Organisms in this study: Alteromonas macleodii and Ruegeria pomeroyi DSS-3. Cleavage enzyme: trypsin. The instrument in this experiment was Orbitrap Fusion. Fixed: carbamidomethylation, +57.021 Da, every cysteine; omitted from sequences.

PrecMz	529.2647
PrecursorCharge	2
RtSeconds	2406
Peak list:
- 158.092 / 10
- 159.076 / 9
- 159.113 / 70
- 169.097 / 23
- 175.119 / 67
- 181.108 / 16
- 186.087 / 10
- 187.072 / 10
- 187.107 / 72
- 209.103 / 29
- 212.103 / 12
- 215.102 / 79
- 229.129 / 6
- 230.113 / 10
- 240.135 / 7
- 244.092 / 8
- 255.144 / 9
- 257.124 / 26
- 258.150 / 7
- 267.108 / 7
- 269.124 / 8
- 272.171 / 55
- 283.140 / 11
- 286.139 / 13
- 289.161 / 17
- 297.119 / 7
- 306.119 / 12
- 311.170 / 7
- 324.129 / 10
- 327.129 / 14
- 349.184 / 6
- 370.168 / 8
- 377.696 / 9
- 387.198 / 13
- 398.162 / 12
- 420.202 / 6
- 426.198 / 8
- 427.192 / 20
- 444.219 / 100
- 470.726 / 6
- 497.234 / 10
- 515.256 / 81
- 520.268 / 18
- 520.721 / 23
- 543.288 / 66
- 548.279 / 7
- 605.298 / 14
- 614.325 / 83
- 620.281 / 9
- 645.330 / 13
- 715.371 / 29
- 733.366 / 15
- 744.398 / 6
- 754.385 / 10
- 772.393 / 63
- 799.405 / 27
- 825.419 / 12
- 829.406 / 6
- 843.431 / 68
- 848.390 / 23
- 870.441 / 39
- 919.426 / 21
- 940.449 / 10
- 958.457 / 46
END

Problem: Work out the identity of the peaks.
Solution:
y1 +R 175.119
y3 +PD 387.198
y4 +G 444.219
y5 +V 543.288
y7 +TA 715.371
y8 +G 772.393
y9 +A 843.431
y10 +D 958.457
b2 +VD 215.102
b3 +A 286.139
y1-17 158.092
y3-17 370.168
y4-17 427.192
y7-18^2+ 349.184
y8-18 754.385
y8-18^2+ 377.696
y9-18 825.419
y10-18 940.449
y10-18^2+ 470.726
b5-18 426.198
b6-18 497.234
a2 187.107
internal-GT 159.076
internal-DA 187.072
internal-AGT-18 212.103
internal-AGT 230.113
internal-DAG 244.092

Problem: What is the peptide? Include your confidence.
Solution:
  VDAGTAVGPDR (prob. 99%)
Probably mixed in: SVAGQVPEGGR, 2+, precursor 528.77. Ions: y3 289.161, y5 515.256, y6 614.325, y8 799.405, y9 870.441